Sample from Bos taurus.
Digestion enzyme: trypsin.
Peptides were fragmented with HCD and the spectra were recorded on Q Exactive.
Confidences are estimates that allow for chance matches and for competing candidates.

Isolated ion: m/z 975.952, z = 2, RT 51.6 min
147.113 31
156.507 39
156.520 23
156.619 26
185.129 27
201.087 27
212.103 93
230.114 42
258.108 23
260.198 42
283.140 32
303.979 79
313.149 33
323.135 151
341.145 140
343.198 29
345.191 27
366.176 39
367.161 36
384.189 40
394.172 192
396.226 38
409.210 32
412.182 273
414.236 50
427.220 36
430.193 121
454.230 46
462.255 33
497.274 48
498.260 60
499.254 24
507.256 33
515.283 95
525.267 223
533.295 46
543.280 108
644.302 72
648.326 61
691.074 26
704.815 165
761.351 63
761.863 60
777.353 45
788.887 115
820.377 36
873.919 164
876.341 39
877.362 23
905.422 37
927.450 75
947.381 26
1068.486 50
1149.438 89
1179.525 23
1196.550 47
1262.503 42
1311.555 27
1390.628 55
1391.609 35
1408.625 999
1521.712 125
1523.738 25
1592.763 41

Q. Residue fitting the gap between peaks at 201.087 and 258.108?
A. gap=57.021; residue=glycine (G); residue mass=57.021

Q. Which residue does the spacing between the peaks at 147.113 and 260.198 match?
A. It works out to 113.085, which fits leucine or isoleucine (L/I) (residue mass 113.084).

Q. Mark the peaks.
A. 147.113 y1 +K | 260.198 y2 +I | 462.255 y4 +SD | 533.295 y5 +A | 648.326 y6 +D | 777.353 y7 +E | 905.422 y8 +Q | 1068.486 y9 +Y | 1196.550 y10 +Q | 1311.555 y11 +D | 1408.625 y12 +P | 704.815 y12++ | 1521.712 y13 +L | 761.351 y13++ | 1592.763 y14 +A | 201.087 b2 +EA | 258.108 b3 +G | 430.193 b5 +TA | 543.280 b6 +L | 515.283 y5-H2O | 1179.525 y10-NH3 | 1390.628 y12-H2O | 1391.609 y12-NH3 | 341.145 b4-H2O | 412.182 b5-H2O | 525.267 b6-H2O | 230.114 a3 | 185.129 internal AL | 343.198 internal GTAL | 454.230 internal LPDQ

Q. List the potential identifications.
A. EAGTALPDQYQEDASDIK - very strong

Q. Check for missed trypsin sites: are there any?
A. Missed sites: 0.